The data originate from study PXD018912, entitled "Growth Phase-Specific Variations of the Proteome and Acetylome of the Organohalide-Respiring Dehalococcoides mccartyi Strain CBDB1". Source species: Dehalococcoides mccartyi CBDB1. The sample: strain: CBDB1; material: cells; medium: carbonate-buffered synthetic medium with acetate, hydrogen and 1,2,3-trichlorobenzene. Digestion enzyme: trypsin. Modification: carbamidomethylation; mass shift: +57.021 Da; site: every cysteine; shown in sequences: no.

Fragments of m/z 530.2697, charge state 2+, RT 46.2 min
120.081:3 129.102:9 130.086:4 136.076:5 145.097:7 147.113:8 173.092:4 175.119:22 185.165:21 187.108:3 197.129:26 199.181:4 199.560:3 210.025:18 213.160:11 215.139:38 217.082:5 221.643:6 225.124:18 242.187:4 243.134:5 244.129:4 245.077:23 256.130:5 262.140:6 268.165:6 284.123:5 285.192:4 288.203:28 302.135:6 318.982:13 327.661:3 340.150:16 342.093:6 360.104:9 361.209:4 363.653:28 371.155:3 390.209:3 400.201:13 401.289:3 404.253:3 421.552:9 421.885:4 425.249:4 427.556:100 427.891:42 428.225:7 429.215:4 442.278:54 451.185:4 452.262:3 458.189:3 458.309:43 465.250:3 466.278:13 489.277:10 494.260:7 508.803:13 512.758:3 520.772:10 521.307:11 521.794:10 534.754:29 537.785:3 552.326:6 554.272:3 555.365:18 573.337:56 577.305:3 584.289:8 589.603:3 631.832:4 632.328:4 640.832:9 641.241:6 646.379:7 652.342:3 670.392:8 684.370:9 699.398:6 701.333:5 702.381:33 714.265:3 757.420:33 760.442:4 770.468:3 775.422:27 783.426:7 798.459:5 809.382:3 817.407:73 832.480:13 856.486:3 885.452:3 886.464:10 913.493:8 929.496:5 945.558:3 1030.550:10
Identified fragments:
175.12 → y1
215.14 → a2
225.12 → b2-H2O
243.13 → b2
288.20 → y2
340.15 → b3-H2O
342.09 → int(DED-H2O)
360.10 → int(DED)
400.20 → y7-H2O²⁺
401.29 → y3
458.31 → y4
573.34 → y5
641.24 → b6-H2O
684.37 → y6-H2O
702.38 → y6
817.41 → y7
Candidate: ELDEDGIIR
Match probability: 0.99
Mods: none
Formula: C44H74N12O18
Monoisotopic mass: 1058.5244 Da
Precursor mass error: +0.4 ppm
Bonds covered: 7 of 8
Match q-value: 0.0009
From protein: DNA-directed RNA polymerase subunit beta (rpoB, Q3ZX01)
Taxon: Dehalococcoides mccartyi
Order not fixed by the main ion series: E1-L2